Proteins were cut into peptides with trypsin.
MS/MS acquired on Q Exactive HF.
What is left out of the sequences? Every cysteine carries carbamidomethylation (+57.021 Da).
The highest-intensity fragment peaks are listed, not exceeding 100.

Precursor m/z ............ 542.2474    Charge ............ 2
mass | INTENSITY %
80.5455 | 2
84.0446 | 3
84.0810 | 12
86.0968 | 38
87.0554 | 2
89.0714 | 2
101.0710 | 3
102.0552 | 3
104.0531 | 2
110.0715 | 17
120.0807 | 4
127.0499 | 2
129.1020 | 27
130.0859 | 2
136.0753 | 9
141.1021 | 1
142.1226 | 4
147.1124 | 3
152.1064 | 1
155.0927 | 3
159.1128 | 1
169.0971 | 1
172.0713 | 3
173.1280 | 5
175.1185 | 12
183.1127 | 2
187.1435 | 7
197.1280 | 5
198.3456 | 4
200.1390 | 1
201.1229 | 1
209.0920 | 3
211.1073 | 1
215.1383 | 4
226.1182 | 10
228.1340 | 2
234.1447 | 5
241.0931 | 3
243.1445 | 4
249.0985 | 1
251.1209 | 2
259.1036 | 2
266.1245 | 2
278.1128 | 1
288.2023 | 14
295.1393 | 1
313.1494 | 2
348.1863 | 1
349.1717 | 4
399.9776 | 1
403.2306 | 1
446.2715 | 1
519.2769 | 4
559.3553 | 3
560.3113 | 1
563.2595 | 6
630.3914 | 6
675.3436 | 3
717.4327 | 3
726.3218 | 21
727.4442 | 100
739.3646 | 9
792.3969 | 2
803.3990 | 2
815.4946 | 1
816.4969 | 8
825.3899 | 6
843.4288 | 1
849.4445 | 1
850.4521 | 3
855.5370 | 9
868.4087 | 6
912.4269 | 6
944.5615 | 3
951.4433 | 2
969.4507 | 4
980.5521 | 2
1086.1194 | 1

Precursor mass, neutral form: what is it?
That works out to 1082.480 Da: (m/z − 1.00728) × 2.

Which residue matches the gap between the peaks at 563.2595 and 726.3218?
Observed difference: 163.0623. Matching residue: tyrosine (Y). Residue mass: 163.0633.

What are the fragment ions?
m/z 86.0968: immonium L/I
m/z 726.3218: y5+
m/z 175.1185: y1+
m/z 136.0753: immonium Y
m/z 825.3899: y6+
m/z 912.4269: y7+
m/z 563.2595: y4+
m/z 241.0931: b3-H2O+
m/z 172.0713: b2+
m/z 259.1036: b3+
m/z 87.0554: immonium N
m/z 403.2306: y3+

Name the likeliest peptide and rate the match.
GNSVYCIDR, fairly confident, 95%
Looks chimeric with: LTEGYGIDSK [z=2] - y1+ 147.1124, b2+ 215.1383, y2+ 234.1447, y3+ 349.1717, y5+ 519.2769, y7+ 739.3646, y8+ 868.4087, y9+ 969.4507